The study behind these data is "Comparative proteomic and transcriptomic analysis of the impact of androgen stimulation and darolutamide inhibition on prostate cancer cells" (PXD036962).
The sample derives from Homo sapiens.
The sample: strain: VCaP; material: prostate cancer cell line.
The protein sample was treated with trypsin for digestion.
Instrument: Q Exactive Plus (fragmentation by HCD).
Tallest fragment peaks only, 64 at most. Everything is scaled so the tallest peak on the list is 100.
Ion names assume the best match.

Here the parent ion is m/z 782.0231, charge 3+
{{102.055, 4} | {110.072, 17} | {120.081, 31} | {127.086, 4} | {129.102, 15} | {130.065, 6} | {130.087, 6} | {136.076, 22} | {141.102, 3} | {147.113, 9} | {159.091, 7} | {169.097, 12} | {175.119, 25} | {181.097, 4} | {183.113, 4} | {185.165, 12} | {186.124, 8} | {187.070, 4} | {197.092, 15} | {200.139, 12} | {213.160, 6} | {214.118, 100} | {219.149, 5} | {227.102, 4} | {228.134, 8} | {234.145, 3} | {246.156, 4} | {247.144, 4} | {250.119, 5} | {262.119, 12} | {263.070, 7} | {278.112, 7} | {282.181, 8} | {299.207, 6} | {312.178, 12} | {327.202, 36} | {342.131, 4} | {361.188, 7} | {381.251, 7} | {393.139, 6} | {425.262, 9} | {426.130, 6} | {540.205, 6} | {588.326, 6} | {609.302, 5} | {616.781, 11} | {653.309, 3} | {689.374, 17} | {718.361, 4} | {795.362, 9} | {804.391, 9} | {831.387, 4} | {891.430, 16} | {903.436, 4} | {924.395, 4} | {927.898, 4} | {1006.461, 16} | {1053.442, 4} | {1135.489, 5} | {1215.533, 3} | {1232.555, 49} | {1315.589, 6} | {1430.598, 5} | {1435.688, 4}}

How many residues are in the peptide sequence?
Number of residues: 19.

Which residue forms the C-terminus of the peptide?
Arginine, i.e. R.

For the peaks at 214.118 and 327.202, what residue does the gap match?
A residue mass of 113.084, that of leucine or isoleucine (L/I), matches the observed gap of 113.084.

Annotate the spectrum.
- b2, 214.118
- y10, 1232.555
- b3, 327.202
- imm. F, 120.081
- y1, 175.119
- imm. Y, 136.076
- y5, 689.374
- imm. H, 110.072
- y7, 891.430
- y8, 1006.461
- b2-NH3, 197.092
- internal NI-CO, 200.139
- internal FN, 262.119
- internal IV-CO, 185.165
- y2, 312.178
- y10²⁺, 616.781
- y3, 425.262
- a2, 186.124
- internal NI, 228.134
- internal DM[Oxidation], 263.070
- internal VFN, 361.188
- internal NY, 278.112
- internal IV, 213.160
- internal YDM[Oxidation], 426.130
- internal FNYD, 540.205
- internal NYD, 393.139
- a3, 299.207
- y4, 588.326
- y11-CH4SO, 1315.589
- internal VF-CO, 219.149
- internal NY-CO, 250.119
- internal VF, 247.144
- imm. E, 102.055
- internal PE, 227.102
- internal PED, 342.131
- y10-NH3, 1215.533

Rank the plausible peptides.
VNIVFNYDM[Oxidation]PEDSDTYLHR (0.99)

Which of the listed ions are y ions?
y1, y2, y3, y4, y5, y7, y8 and y10.

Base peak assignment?
m/z 214.118 is labelled b2, which refers to the first 2 residues (VN), charge 1+.

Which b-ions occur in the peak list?
b2 and b3.